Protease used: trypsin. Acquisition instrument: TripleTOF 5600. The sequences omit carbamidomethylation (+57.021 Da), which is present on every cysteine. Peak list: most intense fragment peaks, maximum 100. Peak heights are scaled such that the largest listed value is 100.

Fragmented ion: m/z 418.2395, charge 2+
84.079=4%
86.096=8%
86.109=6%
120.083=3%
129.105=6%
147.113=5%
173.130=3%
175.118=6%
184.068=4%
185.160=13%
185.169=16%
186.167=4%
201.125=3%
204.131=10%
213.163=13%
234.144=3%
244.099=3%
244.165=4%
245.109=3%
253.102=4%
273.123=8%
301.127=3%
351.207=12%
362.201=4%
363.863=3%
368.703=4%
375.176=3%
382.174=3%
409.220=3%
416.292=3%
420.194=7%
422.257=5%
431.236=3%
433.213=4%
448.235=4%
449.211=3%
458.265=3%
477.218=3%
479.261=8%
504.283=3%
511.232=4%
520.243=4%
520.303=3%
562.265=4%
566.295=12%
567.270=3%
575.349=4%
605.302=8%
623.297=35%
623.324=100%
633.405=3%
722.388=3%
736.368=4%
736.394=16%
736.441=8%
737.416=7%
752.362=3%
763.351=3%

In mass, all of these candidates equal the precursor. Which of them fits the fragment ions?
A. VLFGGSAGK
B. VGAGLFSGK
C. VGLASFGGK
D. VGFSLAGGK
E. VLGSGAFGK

Result: E, VLGSGAFGK. Match counts for b and y ions: 7 for A, 4 for B, 5 for C, 5 for D and 9 for E.

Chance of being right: 0.99
Assigned peaks:
- 623.324: y7
- 736.394: y8
- 213.163: b2
- 566.295: y6
- 351.207: y3
- 204.131: y2
- 605.302: y7-H2O
- 86.096: imm. L/I
- 479.261: y5
- 147.113: y1
- 368.703: y8^2
- 120.083: imm. F